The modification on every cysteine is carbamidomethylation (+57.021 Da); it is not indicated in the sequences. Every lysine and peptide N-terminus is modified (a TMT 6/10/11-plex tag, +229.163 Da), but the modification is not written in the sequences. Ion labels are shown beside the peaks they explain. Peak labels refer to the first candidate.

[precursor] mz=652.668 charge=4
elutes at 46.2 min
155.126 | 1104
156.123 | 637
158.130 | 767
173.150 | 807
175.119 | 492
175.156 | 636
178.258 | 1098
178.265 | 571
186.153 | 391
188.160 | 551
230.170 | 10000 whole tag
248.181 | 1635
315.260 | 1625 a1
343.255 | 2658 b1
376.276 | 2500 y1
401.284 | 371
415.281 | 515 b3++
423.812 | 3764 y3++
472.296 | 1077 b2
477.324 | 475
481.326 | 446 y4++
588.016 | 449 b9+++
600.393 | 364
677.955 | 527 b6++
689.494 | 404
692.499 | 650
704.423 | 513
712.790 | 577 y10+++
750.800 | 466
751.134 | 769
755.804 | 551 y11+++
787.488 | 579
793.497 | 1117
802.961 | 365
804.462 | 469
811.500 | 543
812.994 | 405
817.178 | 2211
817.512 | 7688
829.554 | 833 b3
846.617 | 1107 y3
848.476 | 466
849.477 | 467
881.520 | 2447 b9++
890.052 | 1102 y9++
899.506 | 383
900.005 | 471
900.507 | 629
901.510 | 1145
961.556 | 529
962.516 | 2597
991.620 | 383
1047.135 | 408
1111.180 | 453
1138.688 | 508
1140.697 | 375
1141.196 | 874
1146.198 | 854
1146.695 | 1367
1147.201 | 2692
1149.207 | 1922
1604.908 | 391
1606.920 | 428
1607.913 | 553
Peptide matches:
- LEKPAKYEDIKK | secure
Molecular formula: C107[13C]20H212N21[15N]5O30
Calculated monoisotopic mass: 2606.6385 Da
Matched intensity: 41%
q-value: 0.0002
Residues whose order the peaks leave open: P4-K6, Y7-E8, I10-K11

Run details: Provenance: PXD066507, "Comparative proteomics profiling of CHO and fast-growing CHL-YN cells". The sample originates from Cricetulus griseus. Protease for the digest: trypsin. Run on Orbitrap Fusion Lumos, fragmented with HCD.